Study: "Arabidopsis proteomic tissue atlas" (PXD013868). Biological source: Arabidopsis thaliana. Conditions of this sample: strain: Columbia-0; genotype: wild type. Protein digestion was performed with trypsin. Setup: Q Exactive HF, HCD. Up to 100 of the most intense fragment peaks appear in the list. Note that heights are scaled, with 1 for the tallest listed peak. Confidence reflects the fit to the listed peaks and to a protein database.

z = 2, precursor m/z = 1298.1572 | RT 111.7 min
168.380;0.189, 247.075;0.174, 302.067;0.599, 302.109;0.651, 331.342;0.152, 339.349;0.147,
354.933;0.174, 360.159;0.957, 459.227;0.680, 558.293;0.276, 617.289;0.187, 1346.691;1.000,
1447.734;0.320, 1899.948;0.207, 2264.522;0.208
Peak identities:
247.075 → b2
360.159 → b3
459.227 → b4
558.293 → b5
1346.691 → b13
1447.734 → y14
Proposed peptides:
- DMIVVGESGLFTPDDIAYVQAAGVK (confidence 0.90)
Mods: none
Formula: C116H183N27O38S
Matched intensity: 58%
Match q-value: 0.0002